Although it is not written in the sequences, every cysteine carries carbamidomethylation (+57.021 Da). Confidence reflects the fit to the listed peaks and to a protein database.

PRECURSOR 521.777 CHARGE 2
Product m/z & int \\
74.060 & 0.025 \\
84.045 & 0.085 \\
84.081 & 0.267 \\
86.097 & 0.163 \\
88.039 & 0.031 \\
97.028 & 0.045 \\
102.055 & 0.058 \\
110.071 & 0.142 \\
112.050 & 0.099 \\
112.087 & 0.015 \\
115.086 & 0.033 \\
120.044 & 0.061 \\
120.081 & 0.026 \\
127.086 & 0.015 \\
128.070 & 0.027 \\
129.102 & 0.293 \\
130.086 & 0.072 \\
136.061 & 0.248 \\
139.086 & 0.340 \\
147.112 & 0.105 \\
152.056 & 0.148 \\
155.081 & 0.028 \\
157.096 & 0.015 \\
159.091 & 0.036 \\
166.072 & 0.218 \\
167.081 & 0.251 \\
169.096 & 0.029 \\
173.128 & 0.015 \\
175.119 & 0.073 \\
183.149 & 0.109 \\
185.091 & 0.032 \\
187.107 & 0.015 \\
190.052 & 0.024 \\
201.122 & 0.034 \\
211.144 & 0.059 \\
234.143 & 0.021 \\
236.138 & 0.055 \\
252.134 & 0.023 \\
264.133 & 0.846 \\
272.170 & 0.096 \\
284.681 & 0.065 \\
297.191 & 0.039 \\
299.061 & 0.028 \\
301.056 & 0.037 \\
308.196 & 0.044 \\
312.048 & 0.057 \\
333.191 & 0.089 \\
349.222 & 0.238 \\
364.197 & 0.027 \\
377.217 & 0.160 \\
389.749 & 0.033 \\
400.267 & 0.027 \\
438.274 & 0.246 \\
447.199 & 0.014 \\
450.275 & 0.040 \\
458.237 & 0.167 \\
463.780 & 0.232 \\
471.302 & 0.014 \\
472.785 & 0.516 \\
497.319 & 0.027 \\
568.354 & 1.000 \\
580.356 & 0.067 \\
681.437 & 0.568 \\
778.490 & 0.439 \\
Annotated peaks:
y(1) +R: 175.12
y(2) +P: 272.17
y(3) +K: 400.27
y(4) +A: 471.30
y(5) +P: 568.35
y(5)(2+): 284.68
y(6) +I: 681.44
y(7) +P: 778.49
y(7)(2+): 389.75
y(8)(2+) +P: 438.27
b(2)-98: 167.08
b(3)-98: 264.13
b(4)-98: 377.22
p-98(2+): 472.79
int. PA: 169.10
int. PI-28: 183.15
int. PI: 211.14
int. PAK: 297.19
int. PPI: 308.20
imm. K-17: 84.08
imm. L/I: 86.10
imm. R-17: 112.09
Candidate: S(ph)PPIPAKPR (confident, 99%)
Molecular formula: C44H76N13O14P; Calculated mass: 1041.5372 Da; Explained intensity: 60%; Bond coverage: 8 of 8; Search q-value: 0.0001; Species: Rattus norvegicus; Measured neutral mass: 1041.539 Da; Stretches of unproven order: none

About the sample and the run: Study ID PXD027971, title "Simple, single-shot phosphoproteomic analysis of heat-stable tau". The study's record names Macaca mulatta and Rattus norvegicus. Digestion was done with trypsin. For these measurements the instrument was Q Exactive.